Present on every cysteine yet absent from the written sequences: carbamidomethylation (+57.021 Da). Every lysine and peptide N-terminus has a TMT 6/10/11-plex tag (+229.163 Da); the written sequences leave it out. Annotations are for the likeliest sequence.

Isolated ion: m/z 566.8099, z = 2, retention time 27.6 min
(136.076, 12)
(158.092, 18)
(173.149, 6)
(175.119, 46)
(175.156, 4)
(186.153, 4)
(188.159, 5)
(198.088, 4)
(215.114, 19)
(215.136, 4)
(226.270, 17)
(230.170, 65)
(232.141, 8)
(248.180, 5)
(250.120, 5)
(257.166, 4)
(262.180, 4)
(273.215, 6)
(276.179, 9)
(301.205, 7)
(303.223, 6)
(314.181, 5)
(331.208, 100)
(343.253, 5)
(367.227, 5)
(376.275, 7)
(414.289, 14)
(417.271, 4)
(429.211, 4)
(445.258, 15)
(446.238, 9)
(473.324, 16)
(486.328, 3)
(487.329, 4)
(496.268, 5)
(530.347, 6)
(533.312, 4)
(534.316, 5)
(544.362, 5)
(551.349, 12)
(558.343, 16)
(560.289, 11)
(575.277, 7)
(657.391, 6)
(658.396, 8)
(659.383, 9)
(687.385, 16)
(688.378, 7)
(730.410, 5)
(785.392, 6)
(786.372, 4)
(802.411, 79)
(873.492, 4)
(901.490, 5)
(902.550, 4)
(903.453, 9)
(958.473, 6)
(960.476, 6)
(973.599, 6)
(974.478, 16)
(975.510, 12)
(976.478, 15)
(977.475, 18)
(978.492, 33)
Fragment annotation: 158.092 y1-NH3; 175.119 y1; 215.114 y2-NH3; 230.170 cleaved tag; 232.141 y2; 303.223 a1; 314.181 y3-NH3; 331.208 y3; 417.271 a2; 429.211 y4-NH3; 445.258 b2; 446.238 y4; 530.347 a3; 558.343 b3; 575.277 y5; 687.385 b4; 785.392 b5-NH3; 802.411 b5; 873.492 a6; 901.490 b6
Best candidate: TNLEDVGR
Estimated confidence: 0.98
Modifications: only the fixed ones
Precursor mass error: -3.0 ppm
Share of listed intensity explained: 56%
Cleavages seen: 6 of 7
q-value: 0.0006
From protein: Elongation factor Ts, mitochondrial (TSFM, P43897)
Position in protein: 247-254
Neutral mass: 1131.605 Da

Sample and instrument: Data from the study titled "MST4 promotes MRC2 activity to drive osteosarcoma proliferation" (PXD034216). The biological material was derived from Homo sapiens. Cell pellets lysed in SDT buffer, FASP trypsin digestion, TMT 6-plex labelling, high-pH reverse-phase fractionation, nanoLC C18 separation, Orbitrap data-dependent top10 HCD acquisition in positive mode. Experimental condition: strain: SaOS-2; material: osteosarcoma cells; tmt mix: MST4 overexpression and empty vector control, three replicates each. The proteins were cleaved with trypsin. The fragmentation method was HCD, and the measurements were made on Orbitrap Fusion.